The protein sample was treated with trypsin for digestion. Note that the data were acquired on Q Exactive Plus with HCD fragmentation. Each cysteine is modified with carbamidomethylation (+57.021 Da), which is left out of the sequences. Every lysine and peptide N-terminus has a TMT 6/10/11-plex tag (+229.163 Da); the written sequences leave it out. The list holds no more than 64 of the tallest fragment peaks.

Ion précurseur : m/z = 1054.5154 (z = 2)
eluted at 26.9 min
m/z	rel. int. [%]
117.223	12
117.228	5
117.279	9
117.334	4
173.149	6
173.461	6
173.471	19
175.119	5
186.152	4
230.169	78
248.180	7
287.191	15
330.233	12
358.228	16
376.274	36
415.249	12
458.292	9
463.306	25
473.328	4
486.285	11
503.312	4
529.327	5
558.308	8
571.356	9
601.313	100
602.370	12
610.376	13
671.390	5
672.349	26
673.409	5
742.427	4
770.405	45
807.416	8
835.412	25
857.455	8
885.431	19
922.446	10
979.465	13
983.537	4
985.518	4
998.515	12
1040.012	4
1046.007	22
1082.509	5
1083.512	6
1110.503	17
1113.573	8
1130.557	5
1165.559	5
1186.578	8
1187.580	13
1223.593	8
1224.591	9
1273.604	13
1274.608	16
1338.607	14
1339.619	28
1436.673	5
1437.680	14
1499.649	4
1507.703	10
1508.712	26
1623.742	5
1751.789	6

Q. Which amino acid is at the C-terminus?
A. Lysine (K)

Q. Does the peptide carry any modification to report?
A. No modification to report.

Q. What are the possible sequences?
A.
1. GAGADAYSGMIDCFSK - almost certain, 99%

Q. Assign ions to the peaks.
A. [(230.169, "tag ion"), (287.191, "b1"), (330.233, "a2"), (358.228, "b2"), (376.274, "y1"), (415.249, "b3"), (458.292, "a4"), (463.306, "y2"), (486.285, "b4"), (601.313, "b5"), (610.376, "y3"), (672.349, "b6"), (770.405, "y4"), (807.416, "a7"), (835.412, "b7"), (885.431, "y5"), (922.446, "b8"), (979.465, "b9"), (998.515, "y6"), (1082.509, "a10"), (1083.512, "a10 isotope"), (1110.503, "b10"), (1186.578, "y8"), (1223.593, "b11"), (1224.591, "b11 isotope"), (1273.604, "y9"), (1274.608, "y9 isotope"), (1338.607, "b12"), (1436.673, "y10"), (1507.703, "y11")]